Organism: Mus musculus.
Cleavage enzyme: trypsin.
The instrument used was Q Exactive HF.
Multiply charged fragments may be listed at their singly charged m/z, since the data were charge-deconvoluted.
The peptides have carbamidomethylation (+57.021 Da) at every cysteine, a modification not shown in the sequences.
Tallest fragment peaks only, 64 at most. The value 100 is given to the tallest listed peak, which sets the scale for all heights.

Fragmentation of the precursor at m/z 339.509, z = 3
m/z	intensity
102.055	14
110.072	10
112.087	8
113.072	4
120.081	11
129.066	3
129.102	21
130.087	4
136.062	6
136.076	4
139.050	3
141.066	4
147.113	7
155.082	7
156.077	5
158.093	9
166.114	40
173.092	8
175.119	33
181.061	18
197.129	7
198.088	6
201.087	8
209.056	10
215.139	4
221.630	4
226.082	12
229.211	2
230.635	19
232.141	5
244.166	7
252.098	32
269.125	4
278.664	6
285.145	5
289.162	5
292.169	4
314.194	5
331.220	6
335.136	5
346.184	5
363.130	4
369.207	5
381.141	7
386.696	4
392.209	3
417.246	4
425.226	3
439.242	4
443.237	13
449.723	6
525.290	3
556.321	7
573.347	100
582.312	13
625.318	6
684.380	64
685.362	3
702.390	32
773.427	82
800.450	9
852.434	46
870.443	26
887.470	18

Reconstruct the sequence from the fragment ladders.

From precursor m/z 339.509 and charge 3+, the neutral mass comes to 1015.505 Da.

Starting from water plus a proton (19.018), the y series reads from the C-terminus:
y1 175.119: +156.101 = R
y2 331.220: +156.101 = R
y4 573.347: +242.127 = tentatively E + L/I, or K + N, order unknown
y5 702.390: +129.043 = E
y6 773.427: +71.037 = A
y7 887.470: +114.043 = N
Last y ion to whole peptide (MH+): 129.04 = E

Reading, N- to C-terminus: ENAE[242.127]RR (unresolved stretches are given as masses).

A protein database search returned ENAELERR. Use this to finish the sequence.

Gap 242.127 -> LE (242.127)
Its calculated mass is 1015.505 Da, and the precursor gives 1015.505.

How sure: secure
Assignments: 573.347 y4, 773.427 y6, 684.380 y5-18, 166.114 y2^2, 175.119 y1, 702.390 y5, 870.443 y7-17, 230.635 y3^2, 887.470 y7, 102.055 a1, 443.237 y3-17, 226.082 b2-18, 158.093 y1-17, 173.092 int. AE-28, 201.087 int. AE, 112.087 Imm-R-17, 556.321 y4-17, 331.220 y2, 278.664 y4-17^2, 314.194 y2-17, 221.630 y3-18^2, 685.362 y5-17